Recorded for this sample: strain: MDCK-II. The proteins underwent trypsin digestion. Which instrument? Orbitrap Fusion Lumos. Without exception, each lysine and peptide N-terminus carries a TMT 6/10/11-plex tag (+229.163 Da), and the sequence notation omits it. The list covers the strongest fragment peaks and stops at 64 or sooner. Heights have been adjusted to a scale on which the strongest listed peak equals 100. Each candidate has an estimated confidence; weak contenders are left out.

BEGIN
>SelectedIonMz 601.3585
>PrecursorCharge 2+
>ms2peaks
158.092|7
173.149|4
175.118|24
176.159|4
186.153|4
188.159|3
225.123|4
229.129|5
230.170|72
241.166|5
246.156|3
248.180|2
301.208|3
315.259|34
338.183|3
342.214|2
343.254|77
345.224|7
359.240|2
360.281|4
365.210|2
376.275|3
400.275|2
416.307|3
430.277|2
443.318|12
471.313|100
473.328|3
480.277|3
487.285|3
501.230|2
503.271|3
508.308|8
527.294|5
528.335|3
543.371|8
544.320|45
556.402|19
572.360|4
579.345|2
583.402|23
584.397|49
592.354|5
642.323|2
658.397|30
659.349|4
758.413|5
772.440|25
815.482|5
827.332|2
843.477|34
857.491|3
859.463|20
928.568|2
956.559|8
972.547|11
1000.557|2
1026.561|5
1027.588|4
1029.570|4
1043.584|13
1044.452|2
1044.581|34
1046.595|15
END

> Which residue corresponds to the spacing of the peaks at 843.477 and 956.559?
The observed gap, 113.082, agrees with the residue mass of leucine or isoleucine (L/I), 113.084.

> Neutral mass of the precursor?
1200.702 Da, from (m/z − 1.00728) × 2.

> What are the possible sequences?
LTVDNAIAR
Chance of being right: 99%

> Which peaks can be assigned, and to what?
175.118 y1 | 246.156 y2 | 359.240 y3 | 430.277 y4 | 544.320 y5 | 659.349 y6 | 758.413 y7 | 859.463 y8 | 343.254 b1 | 543.371 b3 | 658.397 b4 | 772.440 b5 | 843.477 b6 | 956.559 b7 | 158.092 y1-NH3 | 229.129 y2-NH3 | 342.214 y3-NH3 | 527.294 y5-NH3 | 642.323 y6-NH3 | 315.259 a1 | 416.307 a2 | 815.482 a6 | 928.568 a7 | 592.354 prec-H2O++ | 230.170 cleaved tag

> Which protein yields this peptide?
Desmoplakin (DSP, A0A8I3P212), residues 2070 to 2078; it is shared, with other genes numbering 1.

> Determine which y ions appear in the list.
y1, y2, y3, y4, y5, y6, y7 and y8.

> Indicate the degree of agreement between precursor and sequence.
The error is -0.4 ppm, given a calculated m/z of 601.3587.